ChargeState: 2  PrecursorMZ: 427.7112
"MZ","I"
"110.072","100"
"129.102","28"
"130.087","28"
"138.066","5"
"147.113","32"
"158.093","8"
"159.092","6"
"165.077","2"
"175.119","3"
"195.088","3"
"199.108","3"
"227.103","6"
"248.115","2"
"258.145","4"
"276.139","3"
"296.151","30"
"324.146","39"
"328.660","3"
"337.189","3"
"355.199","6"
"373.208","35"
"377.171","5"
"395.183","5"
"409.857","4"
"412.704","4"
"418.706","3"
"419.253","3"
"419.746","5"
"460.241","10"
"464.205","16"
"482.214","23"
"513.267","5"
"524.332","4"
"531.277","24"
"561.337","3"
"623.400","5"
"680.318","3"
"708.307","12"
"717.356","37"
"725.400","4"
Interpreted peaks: 147.113 y1, 373.208 y3, 460.241 y4, 531.277 y5, 717.356 y6, 324.146 b2, 395.183 b3, 482.214 b4, 708.307 b6, 129.102 y1-H2O, 130.087 y1-NH3, 258.145 y2-H2O, 355.199 y3-H2O, 513.267 y5-H2O, 377.171 b3-H2O, 464.205 b4-H2O, 296.151 a2, 680.318 a6, 418.706 precursor-H2O^2+, 199.108 internal-PE-CO, 227.103 internal-PE, 110.072 imm. H, 159.092 imm. W
ID: HWASPEK
How sure: confident, 99%
PTMs: none
Elemental formula: C39H55N11O11
Precursor mass error: -0.5 ppm
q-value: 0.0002
Observed mass: 853.408 Da

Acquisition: The origin of the sample is Toxoplasma gondii RH. Sample details: strain: RH Δku80 TATi; material: tachyzoites; treatment: biotin; dose: 150 µM; time: 24 h; medium: ED1 medium in human foreskin fibroblasts; extract: streptavidin pulldown. The digesting enzyme was trypsin. The instrument in this experiment was Q Exactive.